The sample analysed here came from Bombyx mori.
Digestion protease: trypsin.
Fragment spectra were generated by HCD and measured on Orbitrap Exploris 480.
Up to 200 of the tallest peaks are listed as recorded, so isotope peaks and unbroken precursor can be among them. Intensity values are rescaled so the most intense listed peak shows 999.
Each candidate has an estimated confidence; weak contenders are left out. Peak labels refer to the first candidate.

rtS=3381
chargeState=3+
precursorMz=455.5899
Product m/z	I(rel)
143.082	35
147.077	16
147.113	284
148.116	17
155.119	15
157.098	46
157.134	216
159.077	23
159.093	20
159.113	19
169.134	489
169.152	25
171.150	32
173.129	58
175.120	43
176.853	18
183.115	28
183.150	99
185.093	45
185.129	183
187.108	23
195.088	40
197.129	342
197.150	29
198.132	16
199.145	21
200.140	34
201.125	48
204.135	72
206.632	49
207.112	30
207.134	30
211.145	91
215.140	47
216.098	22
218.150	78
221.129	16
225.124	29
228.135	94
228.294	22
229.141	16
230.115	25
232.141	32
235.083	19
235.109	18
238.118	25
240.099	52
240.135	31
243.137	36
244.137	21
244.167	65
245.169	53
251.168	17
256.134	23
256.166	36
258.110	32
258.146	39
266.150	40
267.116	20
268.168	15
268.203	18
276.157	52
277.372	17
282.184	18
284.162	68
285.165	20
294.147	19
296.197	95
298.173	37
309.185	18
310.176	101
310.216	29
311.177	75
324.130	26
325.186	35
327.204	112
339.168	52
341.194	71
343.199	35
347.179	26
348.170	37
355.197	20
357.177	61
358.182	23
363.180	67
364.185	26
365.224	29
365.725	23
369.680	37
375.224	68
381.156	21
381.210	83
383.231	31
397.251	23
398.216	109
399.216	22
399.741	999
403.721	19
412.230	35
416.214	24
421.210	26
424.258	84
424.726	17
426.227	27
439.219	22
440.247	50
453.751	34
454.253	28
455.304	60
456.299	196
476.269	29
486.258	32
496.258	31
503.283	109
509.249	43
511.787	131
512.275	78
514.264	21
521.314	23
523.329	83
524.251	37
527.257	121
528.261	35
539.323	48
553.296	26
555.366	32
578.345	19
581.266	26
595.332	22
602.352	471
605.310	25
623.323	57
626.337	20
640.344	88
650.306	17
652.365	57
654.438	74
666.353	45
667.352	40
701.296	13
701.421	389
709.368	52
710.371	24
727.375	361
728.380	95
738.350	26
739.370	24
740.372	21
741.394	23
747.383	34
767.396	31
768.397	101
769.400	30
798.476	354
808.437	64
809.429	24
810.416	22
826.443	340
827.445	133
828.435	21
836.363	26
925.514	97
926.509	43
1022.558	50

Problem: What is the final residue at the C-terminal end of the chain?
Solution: Lysine (K).

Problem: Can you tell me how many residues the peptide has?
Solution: Residue count: 14.

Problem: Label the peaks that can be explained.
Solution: 147.113 y1; 204.135 y2; 341.194 y3; 398.216 y4; 527.257 y5; 640.344 y6; 727.375 y7; 826.443 y8; 925.514 y9; 1022.558 y10; 511.787 y10 2+; 626.337 y13 2+; 185.129 b2; 256.166 b3; 343.199 b4; 539.323 b6; 187.108 y2-NH3; 509.249 y5-H2O; 709.368 y7-H2O; 808.437 y8-H2O; 325.186 b4-H2O; 521.314 b6-H2O; 157.134 a2; 230.115 AAS internal; 266.150 SPV-H2O internal; 284.162 SPV internal; 296.197 PVV internal; 324.130 EGH internal; 355.197 ASPV internal; 383.231 SPVV internal; 148.116 y1 isotope; 285.165 SPV internal isotope; 399.216 y4 isotope; 528.261 y5 isotope; 710.371 y7-H2O isotope; 728.380 y7 isotope; 827.445 y8 isotope; 926.509 y9 isotope

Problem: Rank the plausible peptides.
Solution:
  LAASPVVSLEGHGK [confident, 99%]
Likely interfering peptide: LPVVQVEK (2+), giving 211.145 b2; 276.157 y2; 310.216 b3; 375.224 y3; 503.283 y4; 602.352 y5; 701.421 y6; 798.476 y7